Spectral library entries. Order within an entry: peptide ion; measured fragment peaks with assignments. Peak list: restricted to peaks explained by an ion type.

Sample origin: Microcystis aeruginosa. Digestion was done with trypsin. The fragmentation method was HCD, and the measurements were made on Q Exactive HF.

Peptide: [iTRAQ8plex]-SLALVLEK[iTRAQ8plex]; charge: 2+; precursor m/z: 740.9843
576.362 / 999 b3, 689.446 / 865 b4
451.315 / 779 y1, 392.241 / 639 b1
788.513 / 576 b5, 505.325 / 408 b2
693.441 / 305 y3, 305.210 / 293 tag ion
580.357 / 267 y2, 792.509 / 183 y4
487.315 / 181 b2-H2O, 901.596 / 181 b6
1030.630 / 170 b7, 477.329 / 156 a2
548.369 / 115 a3, 976.627 / 102 y6
562.346 / 87 y2-H2O, 905.598 / 84 y5
661.455 / 83 a4, 558.356 / 72 b3-H2O
1089.721 / 72 y7, 731.974 / 66 precursor-H2O++
Assignment confidence: fairly high, 90%

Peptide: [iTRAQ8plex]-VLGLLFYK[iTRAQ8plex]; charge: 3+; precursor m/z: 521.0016
574.382 / 999 b3, 451.313 / 806 y1
687.465 / 753 b4, 136.076 / 686 immonium Y
404.276 / 543 b1, 614.377 / 417 y2
305.207 / 263 tag ion, 659.472 / 250 a4
800.554 / 249 b5, 517.361 / 206 b2
376.283 / 144 a1, 761.448 / 139 y3
Assignment confidence: high, 99%

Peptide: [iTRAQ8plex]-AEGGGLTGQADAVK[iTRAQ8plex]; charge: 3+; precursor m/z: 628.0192
451.314 / 999 y1, 676.352 / 604 b5
789.436 / 482 b6, 550.383 / 395 y2
305.208 / 263 tag ion, 376.245 / 244 b1
736.447 / 229 y4, 621.420 / 223 y3
761.442 / 170 a6, 505.287 / 164 b2
807.481 / 135 y5, 287.135 / 122 internal TGQ
890.484 / 117 b7, 101.071 / 117 immonium Q
619.330 / 114 b4, 872.479 / 89 b7-H2O
947.505 / 71 b8, 562.307 / 65 b3
Assignment confidence: high, 99%